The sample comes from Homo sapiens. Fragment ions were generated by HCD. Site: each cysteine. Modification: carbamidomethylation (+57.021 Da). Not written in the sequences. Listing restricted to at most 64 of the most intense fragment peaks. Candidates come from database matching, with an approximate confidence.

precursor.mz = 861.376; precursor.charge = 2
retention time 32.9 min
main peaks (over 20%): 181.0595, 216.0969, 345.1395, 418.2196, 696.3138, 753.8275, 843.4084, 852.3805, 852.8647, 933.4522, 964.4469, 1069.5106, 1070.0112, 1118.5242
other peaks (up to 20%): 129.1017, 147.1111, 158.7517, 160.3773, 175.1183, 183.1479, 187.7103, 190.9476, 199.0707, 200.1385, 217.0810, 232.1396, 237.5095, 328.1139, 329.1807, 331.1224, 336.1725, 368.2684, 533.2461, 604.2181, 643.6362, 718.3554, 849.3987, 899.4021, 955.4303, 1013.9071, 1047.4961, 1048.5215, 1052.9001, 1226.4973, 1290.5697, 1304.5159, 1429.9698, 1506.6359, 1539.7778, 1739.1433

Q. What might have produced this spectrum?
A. SQDTGDANTNGKDWGR
Confidence: very high, 99%

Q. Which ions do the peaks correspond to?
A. 175.1183 (y1), 232.1396 (y2), 418.2196 (y3), 533.2461 (y4), 718.3554 (y6), 933.4522 (y8), 1047.4961 (y9), 1118.5242 (y10), 1290.5697 (y12), 696.3138 (y13^2+), 1506.6359 (y14), 753.8275 (y14^2+), 216.0969 (b2), 331.1224 (b3), 604.2181 (b6), 1304.5159 (b13), 199.0707 (b2-NH3), 852.3805 (prec-H2O^2+), 852.8647 (prec-NH3^2+), 217.0810 (internal-DT), 345.1395 (internal-QDT)

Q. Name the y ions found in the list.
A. y1, y2, y3, y4, y6, y8, y9, y10, y12, y13 and y14.